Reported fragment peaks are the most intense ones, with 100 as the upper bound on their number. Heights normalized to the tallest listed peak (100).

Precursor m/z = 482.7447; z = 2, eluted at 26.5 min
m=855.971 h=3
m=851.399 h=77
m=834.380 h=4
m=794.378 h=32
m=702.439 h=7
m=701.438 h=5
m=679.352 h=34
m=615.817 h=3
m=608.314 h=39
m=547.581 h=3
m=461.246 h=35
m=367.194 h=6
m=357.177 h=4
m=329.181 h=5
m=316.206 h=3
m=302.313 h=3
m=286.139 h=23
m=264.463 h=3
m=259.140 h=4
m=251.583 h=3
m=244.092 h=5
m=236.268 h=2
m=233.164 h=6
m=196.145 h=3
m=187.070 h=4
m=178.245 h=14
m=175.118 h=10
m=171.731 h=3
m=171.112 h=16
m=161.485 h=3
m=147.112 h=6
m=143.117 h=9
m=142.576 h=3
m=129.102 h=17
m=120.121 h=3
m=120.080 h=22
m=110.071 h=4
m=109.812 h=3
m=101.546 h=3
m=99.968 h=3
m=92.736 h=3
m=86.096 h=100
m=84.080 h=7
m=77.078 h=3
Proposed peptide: IGDAFGQTR 99%
Intensity explained: 78%; Backbone bonds with an ion: 6 of 8; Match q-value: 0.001; Observed mass: 963.475 Da; Stretches of unproven order: G6-T8
What each peak is: 86.096 -> imm(L/I), 120.080 -> imm(F), 143.117 -> a2, 171.112 -> b2, 175.118 -> y1, 187.070 -> int. DA, 244.092 -> int. GDA, 259.140 -> y2-NH3, 286.139 -> b3, 329.181 -> a4, 357.177 -> b4, 461.246 -> y4, 608.314 -> y5, 679.352 -> y6, 794.378 -> y7, 834.380 -> y8-NH3, 851.399 -> y8

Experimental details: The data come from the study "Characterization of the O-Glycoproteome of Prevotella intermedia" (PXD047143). Sample species: Prevotella intermedia ATCC 25611 = DSM 20706. Proteins were cut into peptides with trypsin. These spectra were measured on Orbitrap Fusion Lumos.